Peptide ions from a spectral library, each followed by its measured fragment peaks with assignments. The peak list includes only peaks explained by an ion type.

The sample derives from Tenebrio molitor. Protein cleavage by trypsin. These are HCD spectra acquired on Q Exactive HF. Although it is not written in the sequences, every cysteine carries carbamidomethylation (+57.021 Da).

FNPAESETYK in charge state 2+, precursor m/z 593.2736
120.081 100 Imm-F
129.102 57 y1-H2O
130.087 19 y1-NH3
136.076 35 Imm-Y
147.113 34 y1
234.123 9 a2
245.092 28 b2-NH3
262.119 35 b2
298.140 12 int(PAE)
310.175 9 y2
411.226 12 y3
462.719 50 y8++
615.263 7 int(PAESET)
627.297 20 y5
738.324 8 y6-H2O
756.339 31 y6
827.378 39 y7
924.431 78 y8
P(correct): 0.99

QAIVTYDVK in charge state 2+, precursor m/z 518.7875
129.102 100 y1-H2O
130.087 49 y1-NH3
136.076 80 Imm-Y
147.113 71 y1
172.108 14 a2
182.093 20 b2-H2O
200.103 12 b2
246.181 39 y2
295.176 12 b3-H2O
380.145 17 int(TYD)
479.211 10 int(VTYD)
509.785 13 precursor-H2O++
524.273 11 y4
625.319 31 y5
724.391 21 y6
773.380 22 b7-H2O
837.482 12 y7
P(correct): 0.99